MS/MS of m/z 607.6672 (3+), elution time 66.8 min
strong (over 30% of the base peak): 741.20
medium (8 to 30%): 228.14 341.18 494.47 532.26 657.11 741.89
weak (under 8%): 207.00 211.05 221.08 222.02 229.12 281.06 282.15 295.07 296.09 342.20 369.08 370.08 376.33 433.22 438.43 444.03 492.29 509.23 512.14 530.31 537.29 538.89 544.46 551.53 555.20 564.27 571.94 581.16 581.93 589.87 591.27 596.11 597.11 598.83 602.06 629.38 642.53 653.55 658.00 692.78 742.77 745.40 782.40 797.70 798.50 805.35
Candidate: INLPAPNPDHVGGYK(tmt) 0.99
Modifications: a TMT 6/10/11-plex tag on K15
Molecular formula: C80[13C]4H130N21[15N]O23
Calculated mass: 1819.9784 Da
Precursor mass error: +0.8 ppm
Share of listed intensity explained: 60%
Cleavages seen: 3 of 14
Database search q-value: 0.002
Organism: Homo sapiens
Order not shown by the fragments: I1-N2, P4-A5, P6-K15
Peak labels:
657.11  y10^2+
741.20  y12^2+
797.70  y13^2+
532.26  y13^3+
228.14  b2
341.18  b3
509.23  b5
494.47  y12^3+ or y7-NH3^2+

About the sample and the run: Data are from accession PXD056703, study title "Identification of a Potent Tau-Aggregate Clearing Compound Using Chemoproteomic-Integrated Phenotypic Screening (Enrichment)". Origin (species): Homo sapiens. Sample details: strain: SH-SY5Y; material: cell lysate; extract: streptavidin enrichment of probe-labelled proteins. The peptides come from proteins digested with trypsin. MS/MS on Orbitrap Fusion Lumos, fragmentation by CID. Low-resolution MS/MS; allow 0.5 m/z on fragment masses.